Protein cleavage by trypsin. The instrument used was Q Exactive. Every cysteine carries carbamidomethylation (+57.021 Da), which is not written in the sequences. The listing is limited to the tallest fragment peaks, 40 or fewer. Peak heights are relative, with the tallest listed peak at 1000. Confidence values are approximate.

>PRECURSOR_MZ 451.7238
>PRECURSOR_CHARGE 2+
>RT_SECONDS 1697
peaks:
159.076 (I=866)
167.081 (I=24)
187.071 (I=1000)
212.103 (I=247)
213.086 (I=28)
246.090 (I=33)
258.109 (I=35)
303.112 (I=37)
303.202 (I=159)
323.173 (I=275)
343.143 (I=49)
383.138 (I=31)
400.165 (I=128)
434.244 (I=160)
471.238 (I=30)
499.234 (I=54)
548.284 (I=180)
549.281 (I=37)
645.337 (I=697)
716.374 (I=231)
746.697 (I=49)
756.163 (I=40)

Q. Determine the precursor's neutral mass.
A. From (m/z − 1.00728) × 2 we get 901.433 Da.

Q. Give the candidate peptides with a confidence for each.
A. DAAPNMGVK (confidence 99%)

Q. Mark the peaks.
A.
ion	m/z
a2	159.076
b2	187.071
int. PN	212.103
int. NM	246.090
b3	258.109
int. NMG	303.112
y3	303.202
y6^2	323.173
int. PNM	343.143
int. PNMG	400.165
y4	434.244
int. PNMGV	499.234
y5	548.284
y6	645.337
y7	716.374

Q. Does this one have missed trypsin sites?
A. Missed cleavages: none.